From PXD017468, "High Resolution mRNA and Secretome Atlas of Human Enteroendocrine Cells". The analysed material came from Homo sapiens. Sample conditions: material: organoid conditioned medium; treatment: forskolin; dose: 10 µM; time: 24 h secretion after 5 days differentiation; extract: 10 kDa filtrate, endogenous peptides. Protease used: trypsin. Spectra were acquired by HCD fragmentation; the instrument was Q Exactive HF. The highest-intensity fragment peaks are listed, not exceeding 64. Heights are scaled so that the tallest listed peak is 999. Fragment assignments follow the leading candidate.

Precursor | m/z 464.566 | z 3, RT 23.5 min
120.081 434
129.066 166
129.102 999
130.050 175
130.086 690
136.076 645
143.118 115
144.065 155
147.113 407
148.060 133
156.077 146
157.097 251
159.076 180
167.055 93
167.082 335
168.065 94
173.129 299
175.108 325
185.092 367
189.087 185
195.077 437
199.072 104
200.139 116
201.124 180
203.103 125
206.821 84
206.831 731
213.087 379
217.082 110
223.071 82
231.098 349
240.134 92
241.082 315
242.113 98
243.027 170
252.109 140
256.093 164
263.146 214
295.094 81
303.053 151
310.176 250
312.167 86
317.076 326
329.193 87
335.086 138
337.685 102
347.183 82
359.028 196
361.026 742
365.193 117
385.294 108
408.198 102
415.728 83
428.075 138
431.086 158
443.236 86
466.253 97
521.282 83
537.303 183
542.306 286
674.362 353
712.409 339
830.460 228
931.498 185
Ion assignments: 129.102 is y1-H2O; 130.086 is y1-NH3; 136.076 is immonium Y; 147.113 is y1; 231.098 is a2; 241.082 is b2-H2O; 310.176 is y2; 337.685 is y5++; 365.193 is internal HNL; 408.198 is internal GVHN; 415.728 is y7++; 466.253 is y8++; 537.303 is y4; 674.362 is y5; 931.498 is y8
Best candidate: EETTTGVHNLYK [very strong]
Molecular formula: C60H94N16O22 | Bond coverage: 6 of 11 | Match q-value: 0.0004 | Source protein: Adenosylhomocysteinase (AHCY, P23526) | Protein positions: 155-166 | Protein's organism: Homo sapiens | Measured neutral mass: 1390.676 Da | Termini: one end was not made by the enzyme